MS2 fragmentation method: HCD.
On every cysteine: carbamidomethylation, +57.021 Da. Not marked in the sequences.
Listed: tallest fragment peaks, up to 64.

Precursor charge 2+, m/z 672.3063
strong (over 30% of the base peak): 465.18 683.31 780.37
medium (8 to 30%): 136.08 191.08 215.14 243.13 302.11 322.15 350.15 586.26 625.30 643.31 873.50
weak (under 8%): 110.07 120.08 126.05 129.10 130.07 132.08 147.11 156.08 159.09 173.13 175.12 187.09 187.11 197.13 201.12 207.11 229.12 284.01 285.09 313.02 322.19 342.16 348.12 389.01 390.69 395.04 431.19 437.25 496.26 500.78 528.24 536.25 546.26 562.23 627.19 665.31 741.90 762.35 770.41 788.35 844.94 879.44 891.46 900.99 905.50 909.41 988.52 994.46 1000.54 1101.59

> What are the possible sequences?
YWDVPPPGFEH
ID confidence: 0.99

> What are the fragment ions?
110.07,immonium H
120.08,immonium F
136.08,immonium Y
156.08,y1
159.09,immonium W
197.13,internal VP
302.11,internal WD
322.15,a2
342.16,y6++
350.15,b2
390.69,y7++
431.19,internal PGFE
465.18,b3
496.26,internal PPPGF
528.24,internal PPGFE
586.26,y5
625.30,internal PPPGFE
665.31,y6-H2O
683.31,y6
762.35,y7-H2O
780.37,y7
879.44,y8
994.46,y9

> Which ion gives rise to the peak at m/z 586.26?
m/z 586.26 corresponds to y5, i.e. the last 5 residues (PGFEH), charge 1+.

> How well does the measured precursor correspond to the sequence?
Compared with the calculated m/z (672.3064), the error amounts to -0.1 ppm.

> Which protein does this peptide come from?
Splicing factor U2AF 65 kDa subunit (U2AF2, P26368), residues 91 to 101.